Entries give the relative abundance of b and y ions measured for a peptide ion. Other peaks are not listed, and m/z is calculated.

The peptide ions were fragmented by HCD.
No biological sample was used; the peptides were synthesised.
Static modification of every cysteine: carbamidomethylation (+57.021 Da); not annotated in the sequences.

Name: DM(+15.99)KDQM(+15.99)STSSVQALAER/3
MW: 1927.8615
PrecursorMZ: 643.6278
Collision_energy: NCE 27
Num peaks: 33
175.119 8 y1+
244.645 1 y4++
263.070 9 b2+
304.162 9 y2+
344.193 8 y6++
375.199 29 y3+
391.146 9 b6++
393.727 5 y7++
434.662 5 b7++
480.759 2 y9++
485.186 11 b8++
488.283 39 y4+
506.192 4 b4+
528.702 4 b9++
559.320 68 y5+
572.218 5 b10++
621.753 3 b11++
634.250 5 b5+
685.782 4 b12++
687.378 100 y6+
721.300 7 b13++
781.286 7 b6+
786.447 18 y7+
833.907 6 y15++
868.318 4 b7+
873.479 21 y8+
960.511 26 y9+
969.365 3 b8+
1056.397 3 b9+
1061.559 4 y10+
1143.429 4 b10+
1148.591 4 y11+
1242.498 3 b11+

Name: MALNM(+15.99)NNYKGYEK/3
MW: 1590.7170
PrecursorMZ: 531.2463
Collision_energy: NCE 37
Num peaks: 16
147.113 64 y1+
203.085 67 b2+
276.155 29 y2+
439.219 12 y3+
496.240 100 y4+
508.246 11 y8++
577.260 4 b10++
581.763 24 y9++
624.335 49 y5+
638.785 38 y10++
695.327 10 y11++
787.398 29 y6+
901.441 28 y7+
1015.484 40 y8+
1162.520 8 y9+
1276.563 4 y10+

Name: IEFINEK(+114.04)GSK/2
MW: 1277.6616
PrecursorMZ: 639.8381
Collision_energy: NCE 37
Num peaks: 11
147.113 64 y1+
243.134 100 b2+
291.166 5 y3+
390.202 15 b3+
533.304 55 y4+
662.347 27 y5+
746.372 6 b6+
776.390 44 y6+
889.474 26 y7+
1036.542 19 y8+
1165.585 6 y9+

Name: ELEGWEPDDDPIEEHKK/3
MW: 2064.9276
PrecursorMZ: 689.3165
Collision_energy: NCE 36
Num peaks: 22
147.113 14 y1+
243.134 27 b2+
275.208 21 y2+
372.177 3 b3+
412.267 37 y3+
429.198 2 b4+
440.748 31 y7++
498.261 7 y8++
541.309 25 y4+
555.775 6 y9++
613.288 4 y10++
615.277 2 b5+
661.815 42 y11++
670.352 35 y5+
744.320 2 b6+
783.436 12 y6+
880.489 100 y7+
995.516 13 y8+
1110.543 12 y9+
1225.570 12 y10+
1322.622 29 y11+
1451.665 2 y12+